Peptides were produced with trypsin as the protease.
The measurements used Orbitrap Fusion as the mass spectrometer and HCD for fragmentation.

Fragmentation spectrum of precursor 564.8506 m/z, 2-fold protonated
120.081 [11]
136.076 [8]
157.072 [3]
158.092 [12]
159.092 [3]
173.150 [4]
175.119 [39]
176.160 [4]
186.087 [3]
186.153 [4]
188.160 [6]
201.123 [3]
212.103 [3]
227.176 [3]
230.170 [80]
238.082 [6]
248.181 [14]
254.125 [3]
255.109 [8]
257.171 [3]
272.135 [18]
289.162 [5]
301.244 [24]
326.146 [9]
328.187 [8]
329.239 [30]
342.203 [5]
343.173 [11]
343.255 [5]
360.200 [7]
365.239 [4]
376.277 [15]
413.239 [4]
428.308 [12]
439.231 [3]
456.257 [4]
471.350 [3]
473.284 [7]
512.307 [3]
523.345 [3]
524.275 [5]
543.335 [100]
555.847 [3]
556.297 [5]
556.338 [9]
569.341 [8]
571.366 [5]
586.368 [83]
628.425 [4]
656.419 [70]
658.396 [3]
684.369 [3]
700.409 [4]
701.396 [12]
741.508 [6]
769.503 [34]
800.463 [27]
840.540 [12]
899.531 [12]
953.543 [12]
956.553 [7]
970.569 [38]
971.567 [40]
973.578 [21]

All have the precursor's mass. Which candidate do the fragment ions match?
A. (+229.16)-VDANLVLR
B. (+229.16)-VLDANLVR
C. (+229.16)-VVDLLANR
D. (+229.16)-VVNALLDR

Candidate C, (+229.16)-VVDLLANR. Ion matches (b and y): 3 for A, 3 for B, 13 for C and 5 for D.

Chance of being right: 99%
Marked peaks:
175.119: y1
289.162: y2
360.200: y3
473.284: y4
586.368: y5
701.396: y6
800.463: y7
329.239: b1
428.308: b2
543.335: b3
656.419: b4
769.503: b5
840.540: b6
158.092: y1-NH3
272.135: y2-NH3
343.173: y3-NH3
456.257: y4-NH3
569.341: y5-NH3
684.369: y6-NH3
301.244: a1
628.425: a4
741.508: a5
555.847: precursor-H2O 2+
556.338: precursor-NH3 2+
186.087: internal-AN
227.176: internal-LL
328.187: internal-VDL
342.203: internal-DLL
413.239: internal-DLLA
230.170: intact tag